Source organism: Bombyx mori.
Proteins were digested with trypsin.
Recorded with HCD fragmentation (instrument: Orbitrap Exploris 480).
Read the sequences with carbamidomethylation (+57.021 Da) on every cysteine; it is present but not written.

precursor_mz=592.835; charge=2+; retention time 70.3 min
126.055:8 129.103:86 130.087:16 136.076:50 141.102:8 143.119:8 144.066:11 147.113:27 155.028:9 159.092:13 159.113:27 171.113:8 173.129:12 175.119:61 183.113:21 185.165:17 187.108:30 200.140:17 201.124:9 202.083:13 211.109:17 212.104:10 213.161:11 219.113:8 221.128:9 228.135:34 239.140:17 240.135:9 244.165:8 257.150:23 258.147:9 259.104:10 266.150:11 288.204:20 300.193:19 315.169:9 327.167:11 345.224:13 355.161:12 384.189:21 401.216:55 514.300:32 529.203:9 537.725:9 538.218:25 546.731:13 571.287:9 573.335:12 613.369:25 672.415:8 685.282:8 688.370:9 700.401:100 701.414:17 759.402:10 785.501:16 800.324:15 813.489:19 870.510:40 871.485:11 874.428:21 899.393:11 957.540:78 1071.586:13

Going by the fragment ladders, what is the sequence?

Precursor at m/z 592.835 and 2+, hence neutral mass 1183.655 Da.

From a start of water plus a proton (19.018), the y ions read from the C-terminal end:
y1 175.119: +156.101 = R
y3 401.216: +226.097 = a gap (could be E + P, in either order)
y4 514.300: +113.084 = L/I
y5 613.369: +99.069 = V
y6 700.401: +87.032 = S
y7 813.489: +113.088 = L/I
y8 870.510: +57.021 = G
y9 957.540: +87.030 = S
y10 1071.586: +114.046 = N
Mass difference, last y ion to MH+: 113.08 = L/I

With a proton (1.007) as the starting point, the b ladder from the N-terminus reads:
b2 228.135: +227.128 = a gap (could be A + R, or L/I + N, or Q + V, in either order)
b3 315.169: +87.034 = S

These steps get as far as LNSGLSVL<226.097>R, leaving the gaps open. L is written for L/I.

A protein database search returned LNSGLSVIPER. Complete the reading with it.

226.097 = PE (calculated 226.095)
Its calculated mass is 1183.656 Da, and the precursor gives 1183.655.

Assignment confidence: very high, 99%
Interpreted peaks: y6+ 700.401 | y9+ 957.540 | y1+ 175.119 | y3+ 401.216 | y8+ 870.510 | b2+ 228.135 | y4+ 514.300 | int. SV 187.108 | int. SV-CO 159.113 | y5+ 613.369 | y3-NH3+ 384.189 | int. LS-H2O 183.113 | int. LSV 300.193 | y7+ 813.489 | int. VI-CO 185.165 | a2+ 200.140 | b2-NH3+ 211.109 | y10+ 1071.586 | int. NS 202.083 | b4-NH3+ 355.161 | int. LS-CO 173.129 | int. VI 213.161 | int. NSG 259.104 | int. SGL 258.147 | b3+ 315.169 | int. SGL-H2O 240.135 | int. LS 201.124 | int. GL 171.113 | int. GL-CO 143.119